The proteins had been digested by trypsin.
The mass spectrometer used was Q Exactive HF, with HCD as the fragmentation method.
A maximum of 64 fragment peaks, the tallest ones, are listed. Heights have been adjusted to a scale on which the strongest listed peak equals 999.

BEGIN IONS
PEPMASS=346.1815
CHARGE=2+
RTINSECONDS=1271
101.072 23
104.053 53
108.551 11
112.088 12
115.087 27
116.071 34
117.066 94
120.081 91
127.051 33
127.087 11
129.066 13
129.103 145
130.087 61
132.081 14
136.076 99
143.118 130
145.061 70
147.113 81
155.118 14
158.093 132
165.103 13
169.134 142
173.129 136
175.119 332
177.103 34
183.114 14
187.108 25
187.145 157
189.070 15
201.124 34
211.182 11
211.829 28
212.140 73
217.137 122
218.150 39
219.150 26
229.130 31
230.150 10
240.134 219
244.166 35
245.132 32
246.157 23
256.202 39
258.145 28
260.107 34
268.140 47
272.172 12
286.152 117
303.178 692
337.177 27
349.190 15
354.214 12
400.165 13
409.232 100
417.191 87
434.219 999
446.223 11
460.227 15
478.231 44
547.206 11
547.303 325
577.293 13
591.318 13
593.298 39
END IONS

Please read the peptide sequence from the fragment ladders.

The precursor appears at m/z 346.1815 with charge 2+; its neutral mass is 690.348 Da.

y series read C-terminus first; origin at water plus a proton (19.018):
y1 175.119: +156.101 = R
y2 246.157: +71.038 = A
y3 303.178: +57.021 = G
y4 434.219: +131.041 = M
y5 547.303: +113.084 = L/I
Remainder from the last y ion to MH+: 144.05 = a mass that would fit G + S

Take a proton (1.007) as the start and read the b series from the N-terminus:
b2 145.061: +144.054 = a mass that would fit G + S
b3 258.145: +113.084 = L/I

So far the sequence reads [144.054]LMGAR, with masses in place of the unread parts. L = Leu or Ile.

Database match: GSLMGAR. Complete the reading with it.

144.054 = GS (calculated 144.053)
Total: 690.348 Da calculated, 690.348 Da from the precursor.

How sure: high, 99%
Ion assignments: 101.07 (int(GA-28)), 104.05 (imm M), 112.09 (imm R-17), 117.07 (a2), 127.05 (b2-18), 129.07 (int(GA)), 145.06 (b2), 158.09 (y1-17), 173.13 (int(SL-28)), 175.12 (y1), 183.11 (int(SL-18)), 189.07 (int(MG)), 201.12 (int(SL)), 217.14 (int(LM-28)), 229.13 (y2-17), 230.15 (a3), 240.13 (b3-18), 245.13 (int(LM)), 246.16 (y2), 258.15 (b3), 260.11 (int(MGA)), 286.15 (y3-17), 303.18 (y3), 337.18 (precursor-18^2+), 417.19 (y4-17), 434.22 (y4), 547.30 (y5)